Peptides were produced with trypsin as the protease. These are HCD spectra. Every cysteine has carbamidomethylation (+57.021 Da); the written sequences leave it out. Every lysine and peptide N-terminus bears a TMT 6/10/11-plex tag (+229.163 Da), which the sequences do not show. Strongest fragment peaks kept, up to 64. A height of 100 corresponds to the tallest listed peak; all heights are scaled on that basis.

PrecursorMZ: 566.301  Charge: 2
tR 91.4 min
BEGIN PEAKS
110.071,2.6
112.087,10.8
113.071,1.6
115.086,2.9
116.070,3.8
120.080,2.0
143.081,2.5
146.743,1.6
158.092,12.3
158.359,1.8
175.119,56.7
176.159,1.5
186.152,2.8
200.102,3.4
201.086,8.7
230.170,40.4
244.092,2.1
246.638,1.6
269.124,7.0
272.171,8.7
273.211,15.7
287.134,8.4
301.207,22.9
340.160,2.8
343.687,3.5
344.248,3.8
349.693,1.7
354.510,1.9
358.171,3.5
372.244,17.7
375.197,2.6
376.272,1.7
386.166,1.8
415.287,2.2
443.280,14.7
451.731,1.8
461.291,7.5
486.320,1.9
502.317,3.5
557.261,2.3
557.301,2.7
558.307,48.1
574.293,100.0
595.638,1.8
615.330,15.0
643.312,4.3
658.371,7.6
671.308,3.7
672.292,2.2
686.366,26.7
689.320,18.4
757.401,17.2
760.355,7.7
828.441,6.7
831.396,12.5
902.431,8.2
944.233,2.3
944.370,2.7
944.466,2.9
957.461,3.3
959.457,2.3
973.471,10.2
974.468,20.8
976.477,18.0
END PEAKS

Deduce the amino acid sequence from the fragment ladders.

With a charge of 2+, the precursor at m/z 566.301 amounts to 1130.587 Da as a neutral molecule.

Reading the y ions from the C-terminus, with water plus a proton (19.018) as the start:
y1 175.119: +156.101 = R
y3 375.197: +200.078 = a gap that fits A + E (order open)
y 574.293: +199.096 = a gap that fits A + Q (order open)
y 689.320: +115.027 = D
y 760.355: +71.035 = A
y 831.396: +71.041 = A
Going from the last y ion to the whole peptide (MH+): 300.20 = A with the terminal +229.16

b-ion ladder, read starting at the N-terminus, from a single proton (1.007):
b1 301.207: +300.200 = A with the terminal +229.16
b2 372.244: +71.037 = A
b3 443.280: +71.036 = A
b4 558.307: +115.027 = D
b5 615.330: +57.023 = G
b6 686.366: +71.036 = A
b7 757.401: +71.035 = A
b8 828.441: +71.040 = A
Taking water and the last b ion from MH+ leaves 285.14 = a gap that fits E + R, or V + W (order open)

Between the cleavages of b 828.441 and y 175.119, by the precursor mass: 129.04 = E

The peptide matched here is AAADGAAAER; its mass is calculated as 1130.588 Da.

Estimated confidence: very high, 99%
What each peak is:
m/z 175.119: y1
m/z 375.197: y3
m/z 574.293: y6
m/z 689.320: y7
m/z 760.355: y8
m/z 831.396: y9
m/z 301.207: b1
m/z 372.244: b2
m/z 443.280: b3
m/z 558.307: b4
m/z 615.330: b5
m/z 686.366: b6
m/z 757.401: b7
m/z 828.441: b8
m/z 158.092: y1-NH3
m/z 287.134: y2-NH3
m/z 358.171: y3-NH3
m/z 557.261: y6-NH3
m/z 671.308: y7-H2O
m/z 672.292: y7-NH3
m/z 273.211: a1
m/z 344.248: a2
m/z 415.287: a3
m/z 658.371: a6
m/z 557.301: precursor-H2O 2+
m/z 115.086: internal AA-CO
m/z 143.081: internal AA
m/z 200.102: internal GAA
m/z 201.086: internal AE
m/z 244.092: internal ADG
m/z 112.087: Imm-R-NH3
m/z 230.170: intact tag